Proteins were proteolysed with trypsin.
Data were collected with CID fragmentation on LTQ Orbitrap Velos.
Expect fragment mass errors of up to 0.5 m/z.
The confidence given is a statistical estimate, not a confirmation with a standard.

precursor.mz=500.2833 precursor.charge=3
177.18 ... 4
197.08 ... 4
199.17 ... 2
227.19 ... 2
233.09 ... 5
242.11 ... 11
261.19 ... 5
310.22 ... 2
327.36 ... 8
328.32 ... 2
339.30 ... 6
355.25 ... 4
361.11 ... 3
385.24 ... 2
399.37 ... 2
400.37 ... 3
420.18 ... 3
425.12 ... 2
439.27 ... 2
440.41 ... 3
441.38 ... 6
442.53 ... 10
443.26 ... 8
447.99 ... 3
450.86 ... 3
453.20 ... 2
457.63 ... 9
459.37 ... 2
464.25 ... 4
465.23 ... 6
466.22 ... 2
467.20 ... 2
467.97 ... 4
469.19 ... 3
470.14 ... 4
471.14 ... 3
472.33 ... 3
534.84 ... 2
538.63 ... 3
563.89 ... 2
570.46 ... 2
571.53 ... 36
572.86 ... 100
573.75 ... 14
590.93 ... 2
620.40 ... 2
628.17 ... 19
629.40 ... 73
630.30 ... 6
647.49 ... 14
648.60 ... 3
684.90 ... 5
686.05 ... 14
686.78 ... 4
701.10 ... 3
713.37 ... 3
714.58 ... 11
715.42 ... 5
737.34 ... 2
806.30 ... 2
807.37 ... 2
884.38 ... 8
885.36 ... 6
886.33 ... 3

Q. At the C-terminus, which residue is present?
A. K, that is, lysine.

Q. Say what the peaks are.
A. 737.34 (y6); 884.38 (y7); 442.53 (y7++); 572.86 (y9++); 686.05 (y11++); 457.63 (y11+++); 714.58 (y12++); 355.25 (b4); 242.11 (y2 or b3); 629.40 (y10++ or b11++); 885.36 (y7 iso1)

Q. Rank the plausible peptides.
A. AGLLFIFNFHPSK(+8.01)
Posterior probability: 99%

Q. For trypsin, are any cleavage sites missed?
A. Count: 0.

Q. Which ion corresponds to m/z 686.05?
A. The peak at m/z 686.05 belongs to y11++, i.e. the last 11 residues (LLFIFNFHPSK), charge 2+.